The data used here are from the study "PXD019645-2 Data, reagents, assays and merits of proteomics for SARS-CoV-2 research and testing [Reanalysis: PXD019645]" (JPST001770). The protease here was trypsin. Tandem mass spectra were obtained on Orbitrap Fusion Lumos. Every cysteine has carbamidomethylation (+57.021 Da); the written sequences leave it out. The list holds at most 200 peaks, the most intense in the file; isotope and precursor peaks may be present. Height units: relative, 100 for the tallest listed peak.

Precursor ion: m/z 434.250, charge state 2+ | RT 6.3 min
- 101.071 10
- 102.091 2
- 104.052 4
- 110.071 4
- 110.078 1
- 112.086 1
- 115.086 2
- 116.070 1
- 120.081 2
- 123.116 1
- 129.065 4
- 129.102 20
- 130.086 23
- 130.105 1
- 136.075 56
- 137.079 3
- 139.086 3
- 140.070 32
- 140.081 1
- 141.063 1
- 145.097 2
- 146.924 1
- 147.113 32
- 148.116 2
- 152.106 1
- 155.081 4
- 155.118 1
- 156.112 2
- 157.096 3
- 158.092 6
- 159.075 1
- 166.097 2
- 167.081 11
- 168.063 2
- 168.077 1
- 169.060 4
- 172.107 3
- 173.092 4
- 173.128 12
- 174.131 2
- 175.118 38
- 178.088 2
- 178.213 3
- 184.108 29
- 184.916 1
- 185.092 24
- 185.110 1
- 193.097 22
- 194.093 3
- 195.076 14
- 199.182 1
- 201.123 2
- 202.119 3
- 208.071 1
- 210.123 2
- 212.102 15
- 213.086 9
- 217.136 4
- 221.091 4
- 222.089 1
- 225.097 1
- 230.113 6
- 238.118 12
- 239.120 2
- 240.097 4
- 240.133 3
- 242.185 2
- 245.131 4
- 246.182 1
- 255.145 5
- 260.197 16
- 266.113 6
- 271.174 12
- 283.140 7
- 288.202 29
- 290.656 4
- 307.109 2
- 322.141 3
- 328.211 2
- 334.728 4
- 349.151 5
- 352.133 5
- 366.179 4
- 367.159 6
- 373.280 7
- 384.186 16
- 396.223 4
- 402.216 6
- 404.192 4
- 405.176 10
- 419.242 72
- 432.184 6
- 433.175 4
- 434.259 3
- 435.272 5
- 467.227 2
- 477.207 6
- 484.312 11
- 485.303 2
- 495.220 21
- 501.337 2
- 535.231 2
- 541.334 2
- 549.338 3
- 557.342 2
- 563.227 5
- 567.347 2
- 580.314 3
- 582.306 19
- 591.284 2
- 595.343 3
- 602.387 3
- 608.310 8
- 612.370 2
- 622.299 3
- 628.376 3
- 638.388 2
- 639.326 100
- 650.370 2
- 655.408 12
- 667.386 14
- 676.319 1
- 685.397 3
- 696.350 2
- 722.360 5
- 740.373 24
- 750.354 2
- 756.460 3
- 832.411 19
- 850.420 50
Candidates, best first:
* [Gln->pyro-Glu]-QASPQLIK | probable, 90%
Modified residues: cyclisation to pyroglutamate on the N-terminus
Chemical formula: C39H66N10O12
Calculated monoisotopic mass: 866.4862 Da
Explained intensity: 17%
Measured neutral mass: 866.485 Da
Stretches of unproven order: A2-P4
Assignments: 147.113 (y1), 260.197 (y2), 373.280 (y3), 501.337 (y4), 756.460 (y7), 367.159 (b4), 495.220 (b5), 608.310 (b6), 129.102 (y1-H2O), 130.086 (y1-NH3), 242.185 (y2-H2O), 484.312 (y4-NH3), 349.151 (b4-H2O), 477.207 (b5-H2O), 155.081 (a2), 467.227 (a5), 101.071 (immonium Q), 130.105 (y1-H2O 13C), 148.116 (y1 13C)